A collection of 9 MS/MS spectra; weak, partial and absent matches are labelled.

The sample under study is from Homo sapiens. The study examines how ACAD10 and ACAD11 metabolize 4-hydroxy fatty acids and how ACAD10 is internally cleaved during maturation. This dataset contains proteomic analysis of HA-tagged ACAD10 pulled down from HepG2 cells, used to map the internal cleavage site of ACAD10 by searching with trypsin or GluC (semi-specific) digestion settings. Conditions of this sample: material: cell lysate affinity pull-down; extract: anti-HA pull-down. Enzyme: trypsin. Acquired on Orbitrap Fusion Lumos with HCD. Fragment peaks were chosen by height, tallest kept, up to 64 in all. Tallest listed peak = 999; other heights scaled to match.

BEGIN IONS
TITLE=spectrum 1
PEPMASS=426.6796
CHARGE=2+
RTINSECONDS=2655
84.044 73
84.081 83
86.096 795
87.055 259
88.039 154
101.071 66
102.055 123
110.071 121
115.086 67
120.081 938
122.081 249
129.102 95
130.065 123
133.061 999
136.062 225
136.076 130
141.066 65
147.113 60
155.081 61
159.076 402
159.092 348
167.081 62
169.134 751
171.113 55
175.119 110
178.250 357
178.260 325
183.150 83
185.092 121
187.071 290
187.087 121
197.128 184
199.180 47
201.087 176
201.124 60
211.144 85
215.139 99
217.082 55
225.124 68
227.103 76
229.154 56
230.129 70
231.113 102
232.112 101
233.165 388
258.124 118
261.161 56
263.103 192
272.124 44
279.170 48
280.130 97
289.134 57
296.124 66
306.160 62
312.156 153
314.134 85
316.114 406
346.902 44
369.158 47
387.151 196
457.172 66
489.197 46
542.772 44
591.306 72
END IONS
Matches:
  DAEAWFN [90%]
Annotated peaks: y1 at 133.061, immonium F at 120.081, b3 at 316.114, a2 at 159.076, immonium W at 159.092, b2 at 187.071, immonium N at 87.055, b4 at 387.151, y2-NH3 at 263.103, a1 at 88.039, immonium E at 102.055, y2 at 280.130, immonium E-H2O at 84.044, int. AEA at 272.124

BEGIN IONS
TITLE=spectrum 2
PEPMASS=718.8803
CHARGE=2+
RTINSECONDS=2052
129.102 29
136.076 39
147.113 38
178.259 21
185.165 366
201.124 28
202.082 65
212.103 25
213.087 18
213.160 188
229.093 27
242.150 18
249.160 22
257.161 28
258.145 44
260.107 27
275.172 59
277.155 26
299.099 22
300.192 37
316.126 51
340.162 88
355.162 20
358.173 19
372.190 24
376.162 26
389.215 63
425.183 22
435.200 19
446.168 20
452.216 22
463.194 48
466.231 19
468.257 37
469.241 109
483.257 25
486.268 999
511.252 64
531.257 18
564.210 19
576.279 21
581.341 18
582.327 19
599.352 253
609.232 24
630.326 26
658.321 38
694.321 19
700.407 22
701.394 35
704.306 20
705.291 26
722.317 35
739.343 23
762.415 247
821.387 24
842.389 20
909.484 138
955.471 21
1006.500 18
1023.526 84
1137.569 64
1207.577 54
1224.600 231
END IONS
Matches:
  VLSNNFYLPNQK [99%]
Annotated peaks: y4 at 486.268, a2 at 185.165, y5 at 599.352, y6 at 762.415, y10 at 1224.600, b2 at 213.160, y7 at 909.484, y4-NH3 at 469.241, int. PNQ at 340.162, y8 at 1023.526, int. SN at 202.082, y9 at 1137.569, b5-NH3 at 511.252, y3 at 389.215, y2 at 275.172, y10-NH3 at 1207.577, int. SNN at 316.126, int. SNNF at 463.194, y2-NH3 at 258.145, immonium Y at 136.076, b6-NH3 at 658.321, y1 at 147.113, y4-H2O at 468.257, b3 at 300.192, y1-H2O at 129.102, int. LS at 201.124, y2-H2O at 257.161, int. NN at 229.093, int. NNF at 376.162, int. YL at 277.155, int. PN at 212.103, b7-NH3 at 821.387, y3-NH3 at 372.190, int. NFY at 425.183, int. YL-CO at 249.160, y5-NH3 at 582.327, y8-NH3 at 1006.500

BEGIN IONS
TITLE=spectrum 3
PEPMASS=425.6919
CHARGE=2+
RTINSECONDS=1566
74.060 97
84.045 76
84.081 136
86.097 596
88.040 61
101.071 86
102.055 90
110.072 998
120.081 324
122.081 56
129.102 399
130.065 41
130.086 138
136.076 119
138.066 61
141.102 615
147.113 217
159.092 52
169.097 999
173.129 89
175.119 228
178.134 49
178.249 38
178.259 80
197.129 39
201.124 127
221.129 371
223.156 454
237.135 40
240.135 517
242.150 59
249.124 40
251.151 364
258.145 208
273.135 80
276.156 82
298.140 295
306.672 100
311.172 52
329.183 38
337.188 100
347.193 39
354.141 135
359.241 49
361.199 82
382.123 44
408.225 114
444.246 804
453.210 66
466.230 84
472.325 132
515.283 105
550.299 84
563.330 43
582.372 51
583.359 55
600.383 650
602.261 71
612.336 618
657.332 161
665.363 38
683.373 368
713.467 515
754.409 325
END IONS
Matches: no confident match

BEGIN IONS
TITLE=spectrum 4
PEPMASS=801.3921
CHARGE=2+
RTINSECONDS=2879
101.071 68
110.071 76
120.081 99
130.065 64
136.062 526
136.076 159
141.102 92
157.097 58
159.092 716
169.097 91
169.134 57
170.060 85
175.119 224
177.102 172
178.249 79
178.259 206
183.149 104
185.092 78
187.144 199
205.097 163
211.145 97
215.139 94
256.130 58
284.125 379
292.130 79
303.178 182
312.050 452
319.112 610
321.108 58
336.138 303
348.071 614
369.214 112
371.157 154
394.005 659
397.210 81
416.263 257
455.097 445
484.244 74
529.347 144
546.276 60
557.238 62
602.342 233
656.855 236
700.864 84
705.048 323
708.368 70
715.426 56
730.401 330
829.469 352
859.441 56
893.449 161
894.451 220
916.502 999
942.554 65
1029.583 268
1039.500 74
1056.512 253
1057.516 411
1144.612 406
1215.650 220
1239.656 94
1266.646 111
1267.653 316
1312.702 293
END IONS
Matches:
  TLLDQHGQYPIWM [70%]
Annotated peaks: immonium W at 159.092, y2 at 336.138, b9 at 1056.512, a2 at 187.144, b8 at 893.449, immonium Y at 136.076, b11 at 1266.646, b2 at 215.139, immonium H at 110.071, b6 at 708.368, immonium Q at 101.071, y4 at 546.276

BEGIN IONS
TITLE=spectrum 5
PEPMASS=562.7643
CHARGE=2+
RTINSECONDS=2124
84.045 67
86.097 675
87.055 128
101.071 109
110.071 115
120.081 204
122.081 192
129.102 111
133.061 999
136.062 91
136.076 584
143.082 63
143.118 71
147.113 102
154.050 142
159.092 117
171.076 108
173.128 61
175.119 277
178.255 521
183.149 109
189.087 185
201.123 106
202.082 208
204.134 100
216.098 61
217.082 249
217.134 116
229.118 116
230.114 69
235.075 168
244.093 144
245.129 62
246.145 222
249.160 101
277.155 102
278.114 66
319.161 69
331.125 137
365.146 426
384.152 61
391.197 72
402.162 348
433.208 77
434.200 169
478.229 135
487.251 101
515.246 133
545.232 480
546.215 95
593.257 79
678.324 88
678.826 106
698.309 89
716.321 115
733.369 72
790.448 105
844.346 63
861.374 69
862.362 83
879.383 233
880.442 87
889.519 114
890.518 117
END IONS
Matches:
  ASQDISNYLN [99%]
Annotated peaks: y1 at 133.061, immonium L/I at 86.097, immonium Y at 136.076, int. SNY at 365.146, b4 at 402.162, b8 at 879.383, y2 at 246.145, int. SQD at 331.125, int. ISNY at 478.229, b5 at 515.246, immonium N at 87.055, y2-NH3 at 229.118, b7 at 716.321, immonium Q at 101.071, a5 at 487.251, b7-H2O at 698.309, b8-NH3 at 862.362, y5-NH3 at 593.257, y3-H2O at 391.197, b8-H2O at 861.374, immonium Q-NH3 at 84.045, b4-H2O at 384.152

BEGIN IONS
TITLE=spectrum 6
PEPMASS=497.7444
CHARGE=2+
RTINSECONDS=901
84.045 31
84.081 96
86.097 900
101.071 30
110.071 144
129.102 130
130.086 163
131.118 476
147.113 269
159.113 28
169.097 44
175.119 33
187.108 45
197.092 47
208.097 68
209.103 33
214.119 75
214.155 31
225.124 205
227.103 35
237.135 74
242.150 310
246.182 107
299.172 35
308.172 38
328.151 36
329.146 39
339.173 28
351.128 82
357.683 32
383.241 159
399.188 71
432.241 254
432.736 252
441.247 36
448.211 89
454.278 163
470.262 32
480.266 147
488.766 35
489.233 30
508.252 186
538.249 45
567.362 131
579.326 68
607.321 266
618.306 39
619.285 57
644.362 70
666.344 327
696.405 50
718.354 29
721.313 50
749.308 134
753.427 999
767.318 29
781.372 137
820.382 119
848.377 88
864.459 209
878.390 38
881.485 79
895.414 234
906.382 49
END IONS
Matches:
  VNDPETAVK, carrying a sodium ion in place of a proton (+21.982 Da) at an undetermined site [90%]
Annotated peaks: y6 at 666.344, y1 at 147.113, y8 at 895.414, y1-NH3 at 130.086, y7 at 781.372, b7 at 749.308, y1-H2O at 129.102, a8 at 820.382, y2 at 246.182, immonium K-NH3 at 84.081, y8 2+ at 448.211, b8 at 848.377, b2 at 214.119, a7 at 721.313, b2-NH3 at 197.092, b3 at 329.146, y8-NH3 at 878.390, precursor-NH3 2+ at 489.233

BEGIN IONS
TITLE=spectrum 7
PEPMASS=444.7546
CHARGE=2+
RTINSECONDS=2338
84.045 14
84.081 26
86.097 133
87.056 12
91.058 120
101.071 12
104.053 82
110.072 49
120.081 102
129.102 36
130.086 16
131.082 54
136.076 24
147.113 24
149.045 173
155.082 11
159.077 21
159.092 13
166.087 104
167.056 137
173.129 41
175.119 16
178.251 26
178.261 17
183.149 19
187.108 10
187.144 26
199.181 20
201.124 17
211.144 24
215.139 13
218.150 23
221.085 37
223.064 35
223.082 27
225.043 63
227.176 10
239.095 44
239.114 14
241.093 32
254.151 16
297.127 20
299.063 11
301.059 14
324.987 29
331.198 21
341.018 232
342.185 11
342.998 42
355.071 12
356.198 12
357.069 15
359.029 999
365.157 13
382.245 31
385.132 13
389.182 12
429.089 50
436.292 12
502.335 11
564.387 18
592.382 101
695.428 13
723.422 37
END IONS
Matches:
  KPGVPLMF [30%]
Annotated peaks: immonium L/I at 86.097, y1 at 166.087, immonium F at 120.081, b6 at 592.382, immonium M at 104.053, b7 at 723.422, b4 at 382.245, immonium K-NH3 at 84.081, y2 at 297.127, a6 at 564.387, a7 at 695.428

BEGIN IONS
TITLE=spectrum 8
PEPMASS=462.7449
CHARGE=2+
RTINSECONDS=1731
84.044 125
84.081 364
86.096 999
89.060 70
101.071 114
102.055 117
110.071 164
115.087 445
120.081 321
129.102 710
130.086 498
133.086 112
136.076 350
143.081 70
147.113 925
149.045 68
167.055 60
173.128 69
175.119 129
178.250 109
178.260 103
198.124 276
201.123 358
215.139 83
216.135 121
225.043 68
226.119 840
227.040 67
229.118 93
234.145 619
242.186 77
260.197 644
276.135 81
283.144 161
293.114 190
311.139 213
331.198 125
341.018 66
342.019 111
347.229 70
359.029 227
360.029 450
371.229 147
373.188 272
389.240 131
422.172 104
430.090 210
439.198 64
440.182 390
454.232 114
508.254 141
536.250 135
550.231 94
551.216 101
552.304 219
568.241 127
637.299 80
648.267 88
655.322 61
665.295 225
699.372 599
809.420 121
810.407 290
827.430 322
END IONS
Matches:
  PQFYEIK [99%]
Annotated peaks: immonium L/I at 86.096, y1 at 147.113, b2 at 226.119, y1-H2O at 129.102, y2 at 260.197, y5 at 699.372, y1-NH3 at 130.086, int. FYE at 440.182, immonium K-NH3 at 84.081, immonium Y at 136.076, y6 at 827.430, immonium F at 120.081, y6-NH3 at 810.407, a2 at 198.124, b3 at 373.188, b5 at 665.295, y4 at 552.304, int. FY at 311.139, int. YE at 293.114, int. FY-CO at 283.144, y3-H2O at 371.229, a4 at 508.254, b4 at 536.250, y3 at 389.240, int. QFYE at 568.241, immonium E-H2O at 84.044, y6-H2O at 809.420, immonium E at 102.055, precursor-NH3 2+ at 454.232, immonium Q at 101.071, int. FYE-H2O at 422.172, b5-NH3 at 648.267, int. QF at 276.135, a5 at 637.299, y2-H2O at 242.186, int. QFY at 439.198

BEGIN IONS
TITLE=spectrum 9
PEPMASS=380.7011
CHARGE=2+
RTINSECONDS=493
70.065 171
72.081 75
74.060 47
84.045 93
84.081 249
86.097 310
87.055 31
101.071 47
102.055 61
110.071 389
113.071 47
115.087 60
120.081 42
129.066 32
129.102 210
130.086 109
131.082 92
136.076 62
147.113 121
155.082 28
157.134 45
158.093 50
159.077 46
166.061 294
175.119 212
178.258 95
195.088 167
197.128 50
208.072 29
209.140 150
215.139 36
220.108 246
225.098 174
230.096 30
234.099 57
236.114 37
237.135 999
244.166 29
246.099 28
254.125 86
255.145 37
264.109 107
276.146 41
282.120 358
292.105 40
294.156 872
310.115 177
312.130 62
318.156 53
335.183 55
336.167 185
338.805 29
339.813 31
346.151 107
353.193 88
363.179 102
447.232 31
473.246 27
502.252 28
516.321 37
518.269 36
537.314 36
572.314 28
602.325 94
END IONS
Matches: no confident match